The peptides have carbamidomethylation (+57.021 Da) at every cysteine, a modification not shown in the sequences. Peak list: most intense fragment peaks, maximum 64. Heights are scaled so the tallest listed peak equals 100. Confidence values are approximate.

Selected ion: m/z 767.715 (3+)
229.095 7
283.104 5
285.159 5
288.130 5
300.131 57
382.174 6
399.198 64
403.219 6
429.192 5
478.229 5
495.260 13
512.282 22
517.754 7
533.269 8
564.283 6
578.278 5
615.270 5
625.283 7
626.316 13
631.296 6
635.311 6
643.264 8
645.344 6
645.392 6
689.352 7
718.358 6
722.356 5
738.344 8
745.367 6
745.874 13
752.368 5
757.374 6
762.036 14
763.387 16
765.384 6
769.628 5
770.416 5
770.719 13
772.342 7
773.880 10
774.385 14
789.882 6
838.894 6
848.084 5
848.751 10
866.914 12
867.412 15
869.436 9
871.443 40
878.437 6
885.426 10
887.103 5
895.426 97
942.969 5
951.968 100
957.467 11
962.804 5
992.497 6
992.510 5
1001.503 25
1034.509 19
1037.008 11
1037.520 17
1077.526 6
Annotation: b2 (229.095), b3-NH3 (283.104), b3 (300.131), b4-NH3 (382.174), b4 (399.198), b5-NH3 (495.260), b5 (512.282), y8 2+ (517.754), b7 (626.316), y5 (645.344), b8-NH3 (738.344), y13 2+ (745.367), parent-NH3 3+ (762.036), y14 2+ (773.880), y6 (774.385), y16 2+ (866.914), y16 2+ 13C (867.412), y7 (871.443), y17 2+ (895.426), y18-H2O 2+ (942.969), y18 2+ (951.968), y19-H2O 2+ (992.497), y19 2+ (1001.503), y8 (1034.509), y20 2+ (1037.008)
Proposed peptide: NNAVIGGEGN(deam)GGIIYPELHYGR
Confidence in the match: 0.90
Theoretical neutral mass: 2300.1186 Da | Intensity explained: 68% | Cleavages seen: 12 of 21 | Observed mass: 2300.123 Da | Residues the ladder does not order: N10-I14, L18-R22

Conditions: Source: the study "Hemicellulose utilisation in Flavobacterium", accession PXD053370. Derived from Flavobacterium sp. F52. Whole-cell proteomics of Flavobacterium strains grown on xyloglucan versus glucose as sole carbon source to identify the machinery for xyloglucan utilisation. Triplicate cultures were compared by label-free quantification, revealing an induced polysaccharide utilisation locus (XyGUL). Conditions of this sample: strain: DSM2064 (UW101); material: whole cells; medium: minimal A medium with glucose. Enzymatic digestion was performed using trypsin. Data acquired on Orbitrap Fusion.